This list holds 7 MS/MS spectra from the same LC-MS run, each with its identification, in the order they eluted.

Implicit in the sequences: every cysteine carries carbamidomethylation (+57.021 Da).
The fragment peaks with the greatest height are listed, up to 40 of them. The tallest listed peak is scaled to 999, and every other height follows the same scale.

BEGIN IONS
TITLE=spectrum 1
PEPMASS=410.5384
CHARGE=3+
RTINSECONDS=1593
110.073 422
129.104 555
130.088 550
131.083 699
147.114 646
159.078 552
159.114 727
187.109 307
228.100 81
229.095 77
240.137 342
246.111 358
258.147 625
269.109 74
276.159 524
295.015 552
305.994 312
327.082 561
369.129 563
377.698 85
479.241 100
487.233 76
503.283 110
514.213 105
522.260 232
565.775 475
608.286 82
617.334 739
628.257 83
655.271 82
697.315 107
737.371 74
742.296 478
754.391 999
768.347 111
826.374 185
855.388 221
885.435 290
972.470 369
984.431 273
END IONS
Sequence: VSASMHNNIEK (0.99)
Peak assignments:
147.114,y1
276.159,y2
503.283,y4
617.334,y5
754.391,y6
377.698,y6++
885.435,y7
972.470,y8
522.260,y9++
565.775,y10++
187.109,b2
258.147,b3
129.104,y1-H2O
130.088,y1-NH3
737.371,y6-NH3
240.137,b3-H2O
159.114,a2
131.083,internal SA-CO
159.078,internal SA
228.100,internal SAS-H2O
229.095,internal NN
246.111,internal SAS
269.109,internal MH
479.241,internal HNNI
110.073,imm. H

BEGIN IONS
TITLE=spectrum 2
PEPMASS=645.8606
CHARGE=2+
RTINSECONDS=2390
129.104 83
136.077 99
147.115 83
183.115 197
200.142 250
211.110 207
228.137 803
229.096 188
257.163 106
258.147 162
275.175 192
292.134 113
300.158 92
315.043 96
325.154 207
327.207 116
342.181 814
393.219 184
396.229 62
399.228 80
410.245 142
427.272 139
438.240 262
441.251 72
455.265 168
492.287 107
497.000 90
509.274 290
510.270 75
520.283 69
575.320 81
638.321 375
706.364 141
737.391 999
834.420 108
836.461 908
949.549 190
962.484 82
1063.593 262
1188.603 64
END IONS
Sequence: LNNLVVEAYQK (0.99)
Peak assignments:
147.115,y1
275.175,y2
438.240,y3
509.274,y4
638.321,y5
737.391,y6
836.461,y7
949.549,y8
1063.593,y9
228.137,b2
342.181,b3
455.265,b4
129.104,y1-H2O
257.163,y2-H2O
258.147,y2-NH3
211.110,b2-NH3
325.154,b3-NH3
200.142,a2
427.272,a4
229.096,internal NN
292.134,internal YQ
300.158,internal VEA
327.207,internal NLV
399.228,internal VVEA
441.251,internal NNLV
136.077,imm. Y

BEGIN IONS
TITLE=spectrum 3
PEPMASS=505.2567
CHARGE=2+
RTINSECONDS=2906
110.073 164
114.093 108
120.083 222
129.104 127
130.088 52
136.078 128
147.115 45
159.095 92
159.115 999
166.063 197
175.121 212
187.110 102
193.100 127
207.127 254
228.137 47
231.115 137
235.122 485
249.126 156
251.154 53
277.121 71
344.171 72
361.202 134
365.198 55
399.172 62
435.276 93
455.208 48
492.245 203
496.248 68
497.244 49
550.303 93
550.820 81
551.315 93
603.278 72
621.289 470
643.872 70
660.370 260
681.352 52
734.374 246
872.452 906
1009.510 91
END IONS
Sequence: HPDWIWR (0.98)
Peak assignments:
175.121,y1
361.202,y2
660.370,y4
872.452,y6
235.122,b2
207.127,a2
1009.510,parent
399.172,internal PDW
110.073,imm. H
159.095,imm. W

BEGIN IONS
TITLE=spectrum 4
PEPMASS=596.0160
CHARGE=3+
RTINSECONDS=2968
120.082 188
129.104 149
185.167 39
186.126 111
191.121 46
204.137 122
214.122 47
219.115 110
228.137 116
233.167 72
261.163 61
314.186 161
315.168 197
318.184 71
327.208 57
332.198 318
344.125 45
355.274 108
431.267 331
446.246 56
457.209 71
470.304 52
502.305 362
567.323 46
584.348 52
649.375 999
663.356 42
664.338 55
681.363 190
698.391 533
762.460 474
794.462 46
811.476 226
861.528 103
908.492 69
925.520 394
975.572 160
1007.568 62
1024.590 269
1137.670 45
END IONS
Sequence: KLIDNNINVIFAVQGK (0.99)
Peak assignments:
204.137,y2
332.198,y3
431.267,y4
502.305,y5
649.375,y6
762.460,y7
861.528,y8
975.572,y9
355.274,b3
470.304,b4
584.348,b5
698.391,b6
811.476,b7
925.520,b8
1024.590,b9
1137.670,b10
129.104,y1-H2O
186.126,y2-H2O
314.186,y3-H2O
315.168,y3-NH3
567.323,b5-NH3
681.363,b6-NH3
908.492,b8-NH3
1007.568,b9-NH3
191.121,internal FA-CO
214.122,internal NV
219.115,internal FA
228.137,internal NI
233.167,internal IF-CO
261.163,internal IF
318.184,internal FAV
327.208,internal INV
344.125,internal DNN
446.246,internal FAVQ
457.209,internal IDNN
120.082,imm. F

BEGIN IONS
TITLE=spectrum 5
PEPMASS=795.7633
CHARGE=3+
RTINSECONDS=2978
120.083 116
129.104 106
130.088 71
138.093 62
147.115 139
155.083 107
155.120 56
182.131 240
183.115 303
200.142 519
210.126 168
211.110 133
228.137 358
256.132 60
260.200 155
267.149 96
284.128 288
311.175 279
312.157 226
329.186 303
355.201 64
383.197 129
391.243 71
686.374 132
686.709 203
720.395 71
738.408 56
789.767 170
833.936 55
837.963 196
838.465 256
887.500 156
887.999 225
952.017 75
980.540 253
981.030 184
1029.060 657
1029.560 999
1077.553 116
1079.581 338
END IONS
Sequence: QVTPGEVSIQLRPGAEANFMLK (0.90)
Peak assignments:
147.115,y1
260.200,y2
391.243,y3
1077.553,y10
837.963,y15++
887.500,y16++
952.017,y17++
980.540,y18++
1029.060,y19++
686.374,y19+++
1079.581,y20++
228.137,b2
329.186,b3
129.104,y1-H2O
130.088,y1-NH3
210.126,b2-H2O
211.110,b2-NH3
311.175,b3-H2O
312.157,b3-NH3
200.142,a2
789.767,parent-H2O+++
155.083,internal PG
256.132,internal TPG
284.128,internal PGE
355.201,internal VTPG
383.197,internal PGEV
120.083,imm. F
686.709,y19+++ 13C
838.465,y15++ 13C
887.999,y16++ 13C
1029.560,y19++ 13C

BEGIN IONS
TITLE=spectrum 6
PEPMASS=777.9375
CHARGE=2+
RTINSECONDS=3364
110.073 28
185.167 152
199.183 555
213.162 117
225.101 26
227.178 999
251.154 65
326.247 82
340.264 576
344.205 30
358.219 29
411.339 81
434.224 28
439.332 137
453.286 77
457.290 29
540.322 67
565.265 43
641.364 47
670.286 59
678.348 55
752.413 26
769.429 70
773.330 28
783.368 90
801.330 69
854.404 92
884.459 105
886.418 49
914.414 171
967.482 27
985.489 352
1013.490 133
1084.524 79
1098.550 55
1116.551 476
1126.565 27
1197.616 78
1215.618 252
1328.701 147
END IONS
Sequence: LLLVMTDQTSHLAL (0.99)
Peak assignments:
453.286,y4
540.322,y5
641.364,y6
769.429,y7
884.459,y8
1116.551,y10
1215.618,y11
1328.701,y12
227.178,b2
340.264,b3
439.332,b4
752.413,y7-NH3
434.224,y8-NH3++
967.482,y9-H2O
1098.550,y10-H2O
1197.616,y11-H2O
199.183,a2
411.339,a4
185.167,internal LV-CO
213.162,internal LV
225.101,internal SH
251.154,internal HL
326.247,internal LLV
344.205,internal LVM
457.290,internal LLVM
110.073,imm. H

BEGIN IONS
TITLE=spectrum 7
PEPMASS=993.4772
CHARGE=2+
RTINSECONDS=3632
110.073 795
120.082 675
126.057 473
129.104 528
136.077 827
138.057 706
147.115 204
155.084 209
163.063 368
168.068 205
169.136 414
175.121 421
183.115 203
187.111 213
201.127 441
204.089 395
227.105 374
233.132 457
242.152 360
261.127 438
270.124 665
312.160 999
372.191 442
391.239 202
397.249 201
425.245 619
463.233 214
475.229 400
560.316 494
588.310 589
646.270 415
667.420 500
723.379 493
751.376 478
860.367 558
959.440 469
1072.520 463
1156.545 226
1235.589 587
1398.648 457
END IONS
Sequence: YPVDLYYLVDVSASMHN (0.99)
Peak assignments:
270.124,y2
646.270,y6
860.367,y8
959.440,y9
1072.520,y10
1235.589,y11
1398.648,y12
261.127,b2
475.229,b4
588.310,b5
751.376,b6
233.132,a2
560.316,a5
723.379,a6
312.160,internal PVD
425.245,internal PVDL
110.073,imm. H
136.077,imm. Y

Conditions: This sample is of Homo sapiens origin. Peptide fragmentation: HCD.